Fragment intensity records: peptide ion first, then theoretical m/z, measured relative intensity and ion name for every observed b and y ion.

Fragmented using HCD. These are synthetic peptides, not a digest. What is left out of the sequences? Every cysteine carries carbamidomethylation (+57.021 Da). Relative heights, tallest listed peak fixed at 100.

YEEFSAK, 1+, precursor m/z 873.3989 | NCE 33
m/z=147.113, I=29 (y1)
m/z=218.150, I=26 (y2)
m/z=293.113, I=100 (b2)
m/z=305.182, I=84 (y3)
m/z=422.156, I=90 (b3)
m/z=452.250, I=59 (y4)
m/z=569.224, I=11 (b4)
m/z=581.293, I=43 (y5)
m/z=656.256, I=9 (b5)
m/z=710.336, I=11 (y6)
m/z=727.293, I=3 (b6)

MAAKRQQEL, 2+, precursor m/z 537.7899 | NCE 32
m/z=132.102, I=5 (y1)
m/z=203.085, I=69 (b2)
m/z=274.122, I=18 (b3)
m/z=401.233, I=15 (y6^2)
m/z=407.721, I=13 (b7^2)
m/z=436.751, I=46 (y7^2)
m/z=472.270, I=84 (y8^2)
m/z=558.318, I=16 (b5)
m/z=673.363, I=47 (y5)
m/z=686.377, I=10 (b6)
m/z=801.458, I=38 (y6)
m/z=814.435, I=19 (b7)
m/z=872.495, I=100 (y7)
m/z=943.532, I=61 (y8)

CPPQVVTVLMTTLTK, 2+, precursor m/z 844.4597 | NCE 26
m/z=147.113, I=7 (y1)
m/z=248.160, I=8 (y2)
m/z=258.091, I=24 (b2)
m/z=355.143, I=4 (b3)
m/z=361.245, I=2 (y3)
m/z=462.292, I=3 (y4)
m/z=483.202, I=10 (b4)
m/z=563.340, I=2 (y5)
m/z=582.270, I=25 (b5)
m/z=681.339, I=15 (b6)
m/z=694.380, I=10 (y6)
m/z=715.918, I=100 (y13^2)
m/z=764.444, I=55 (y14^2)
m/z=807.464, I=17 (y7)
m/z=881.455, I=3 (b8)
m/z=906.533, I=12 (y8)
m/z=1007.581, I=40 (y9)
m/z=1106.649, I=44 (y10)
m/z=1205.717, I=22 (y11)
m/z=1333.776, I=8 (y12)
m/z=1430.829, I=49 (y13)

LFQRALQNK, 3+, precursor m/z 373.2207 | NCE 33
m/z=147.113, I=70 (y1)
m/z=261.160, I=70 (b2)
m/z=308.682, I=7 (b5^2)
m/z=365.224, I=8 (b6^2)
m/z=389.218, I=8 (b3)
m/z=429.253, I=58 (b7^2)
m/z=502.298, I=11 (y4)
m/z=502.785, I=100 (y8^2)
m/z=573.336, I=8 (y5)
m/z=616.357, I=86 (b5)
m/z=729.437, I=25 (y6)
m/z=857.495, I=13 (y7)

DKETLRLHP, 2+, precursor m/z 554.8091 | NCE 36
m/z=116.071, I=94 (y1)
m/z=244.129, I=22 (b2)
m/z=253.130, I=9 (y2)
m/z=373.172, I=18 (b3)
m/z=497.277, I=100 (b8^2)
m/z=522.315, I=7 (y4)
m/z=635.399, I=13 (y5)
m/z=736.446, I=48 (y6)
m/z=743.405, I=18 (b6)
m/z=856.489, I=9 (b7)
m/z=865.489, I=77 (y7)
m/z=993.548, I=43 (b8)